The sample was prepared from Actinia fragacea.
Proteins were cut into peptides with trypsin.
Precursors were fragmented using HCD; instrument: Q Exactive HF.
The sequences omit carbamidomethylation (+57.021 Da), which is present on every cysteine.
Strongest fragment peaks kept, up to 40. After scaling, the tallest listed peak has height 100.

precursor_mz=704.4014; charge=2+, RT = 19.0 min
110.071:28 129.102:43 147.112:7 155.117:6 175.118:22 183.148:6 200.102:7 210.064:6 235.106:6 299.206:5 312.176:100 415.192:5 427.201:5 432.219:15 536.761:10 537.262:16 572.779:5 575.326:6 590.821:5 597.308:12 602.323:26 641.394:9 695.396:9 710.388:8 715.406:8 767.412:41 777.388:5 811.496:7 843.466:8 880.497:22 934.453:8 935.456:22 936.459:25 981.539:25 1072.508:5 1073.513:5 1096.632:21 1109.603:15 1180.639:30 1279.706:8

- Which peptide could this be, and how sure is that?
  KVAQTIGIAVDHR
Estimated probability: 90%
Competing matches: n/a

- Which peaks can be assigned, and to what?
  110.071 -> imm(H) | 175.118 -> y1 | 200.102 -> int AQ | 299.206 -> b3 | 312.176 -> y2 | 427.201 -> y3 | 590.821 -> y11^2 | 597.308 -> y5 | 641.394 -> b6 | 695.396 -> precursor-H2O^2 | 710.388 -> y6 | 767.412 -> y7 | 811.496 -> b8 | 880.497 -> y8 | 981.539 -> y9 | 1096.632 -> b11 | 1109.603 -> y10 | 1180.639 -> y11 | 1279.706 -> y12

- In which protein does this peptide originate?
  60S ribosomal protein L13 (LOC116297837, A0A6P8I3C7, Actinia tenebrosa), residues 89 to 101.

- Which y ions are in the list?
  y1, y2, y3, y5, y6, y7, y8, y9, y10, y11 and y12.

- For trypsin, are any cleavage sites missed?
  The enzyme failed to cut after K1, giving a count of 1.

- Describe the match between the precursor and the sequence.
  By calculation the m/z is 704.4070, which means an error of -7.9 ppm.